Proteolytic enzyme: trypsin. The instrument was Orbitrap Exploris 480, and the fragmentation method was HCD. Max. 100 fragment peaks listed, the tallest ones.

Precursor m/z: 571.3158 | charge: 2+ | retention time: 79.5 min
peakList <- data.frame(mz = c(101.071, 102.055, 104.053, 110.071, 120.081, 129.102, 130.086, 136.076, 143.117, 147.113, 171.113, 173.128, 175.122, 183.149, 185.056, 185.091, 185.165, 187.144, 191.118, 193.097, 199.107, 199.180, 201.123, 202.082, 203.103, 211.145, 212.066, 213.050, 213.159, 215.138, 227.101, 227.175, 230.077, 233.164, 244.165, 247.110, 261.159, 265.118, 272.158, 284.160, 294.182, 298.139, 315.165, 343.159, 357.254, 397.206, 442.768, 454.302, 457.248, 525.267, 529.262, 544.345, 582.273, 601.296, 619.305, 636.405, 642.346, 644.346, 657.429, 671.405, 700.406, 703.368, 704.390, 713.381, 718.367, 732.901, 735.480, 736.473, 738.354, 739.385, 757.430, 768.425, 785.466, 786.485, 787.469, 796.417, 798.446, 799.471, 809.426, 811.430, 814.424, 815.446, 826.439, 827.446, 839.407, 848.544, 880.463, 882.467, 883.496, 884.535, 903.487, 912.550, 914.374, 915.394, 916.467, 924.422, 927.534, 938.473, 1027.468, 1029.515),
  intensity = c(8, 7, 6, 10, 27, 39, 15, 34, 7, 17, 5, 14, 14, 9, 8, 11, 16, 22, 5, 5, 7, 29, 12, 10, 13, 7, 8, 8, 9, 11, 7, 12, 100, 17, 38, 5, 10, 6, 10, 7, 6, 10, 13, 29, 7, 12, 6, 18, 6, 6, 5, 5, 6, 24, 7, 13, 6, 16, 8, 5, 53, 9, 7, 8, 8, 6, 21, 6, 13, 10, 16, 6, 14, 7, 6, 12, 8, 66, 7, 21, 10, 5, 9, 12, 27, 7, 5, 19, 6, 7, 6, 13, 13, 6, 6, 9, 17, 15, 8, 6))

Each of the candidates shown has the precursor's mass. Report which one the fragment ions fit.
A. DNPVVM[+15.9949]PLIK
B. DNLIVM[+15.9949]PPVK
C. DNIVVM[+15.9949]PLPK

C.

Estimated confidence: 0.99
Peak identities:
147.11  y1
244.17  y2
454.30  y4
700.41  y6
799.47  y7
912.55  y8
230.08  b2
343.16  b3
129.10  y1-H2O
130.09  y1-NH3
636.41  y6-CH4SO
735.48  y7-CH4SO
212.07  b2-H2O
213.05  b2-NH3
880.46  b8-H2O
202.08  a2
315.17  a3
457.25  int. VM[+15.9949]PL
104.05  immonium M
Likely co-fragmented peptide: LKDGDIATLNTVNIPK (3+, m/z 571.33): b5 529.26, b6 642.35, y6 671.41, b7 713.38, b8 814.42